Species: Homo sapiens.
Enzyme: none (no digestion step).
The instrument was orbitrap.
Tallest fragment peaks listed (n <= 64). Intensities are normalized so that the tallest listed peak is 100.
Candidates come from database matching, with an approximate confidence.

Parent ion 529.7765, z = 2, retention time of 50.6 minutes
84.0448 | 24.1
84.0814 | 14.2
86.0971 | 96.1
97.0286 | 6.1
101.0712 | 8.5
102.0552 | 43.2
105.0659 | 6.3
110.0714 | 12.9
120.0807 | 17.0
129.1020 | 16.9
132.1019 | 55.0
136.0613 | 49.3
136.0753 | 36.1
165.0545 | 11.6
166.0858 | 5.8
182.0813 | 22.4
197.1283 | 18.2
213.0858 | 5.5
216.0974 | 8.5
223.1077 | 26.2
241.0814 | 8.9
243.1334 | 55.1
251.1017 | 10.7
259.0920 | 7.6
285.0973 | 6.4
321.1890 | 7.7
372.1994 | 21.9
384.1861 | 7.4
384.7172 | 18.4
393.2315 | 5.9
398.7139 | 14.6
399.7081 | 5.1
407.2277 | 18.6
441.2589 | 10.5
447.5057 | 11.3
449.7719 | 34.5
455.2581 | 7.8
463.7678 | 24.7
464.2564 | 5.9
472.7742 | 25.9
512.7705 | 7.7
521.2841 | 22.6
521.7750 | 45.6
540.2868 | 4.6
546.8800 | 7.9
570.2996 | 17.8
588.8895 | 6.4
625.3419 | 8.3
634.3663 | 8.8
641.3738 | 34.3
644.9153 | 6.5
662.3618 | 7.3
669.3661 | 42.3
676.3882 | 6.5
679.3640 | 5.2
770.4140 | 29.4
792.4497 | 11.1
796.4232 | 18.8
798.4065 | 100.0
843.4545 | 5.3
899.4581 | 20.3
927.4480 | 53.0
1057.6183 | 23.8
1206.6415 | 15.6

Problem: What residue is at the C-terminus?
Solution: L/I, leucine or isoleucine.

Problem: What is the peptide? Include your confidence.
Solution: SQRPTVEEL
Match confidence: high

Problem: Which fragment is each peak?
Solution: 798.4065 (b7); 86.0971 (Imm-L/I); 243.1334 (y2-H2O); 132.1019 (y1); 927.4480 (b8); 102.0552 (Imm-E); 669.3661 (b6); 641.3738 (a6); 770.4140 (a7); 84.0448 (Imm-E-H2O); 372.1994 (b3); 899.4581 (a8); 570.2996 (b5); 216.0974 (b2); 101.0712 (Imm-Q); 843.4545 (y7); 399.7081 (b7^2)

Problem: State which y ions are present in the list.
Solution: y1 and y7.

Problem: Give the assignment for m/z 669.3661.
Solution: m/z 669.3661 corresponds to b6, i.e. the first 6 residues (SQRPTV), charge 1+.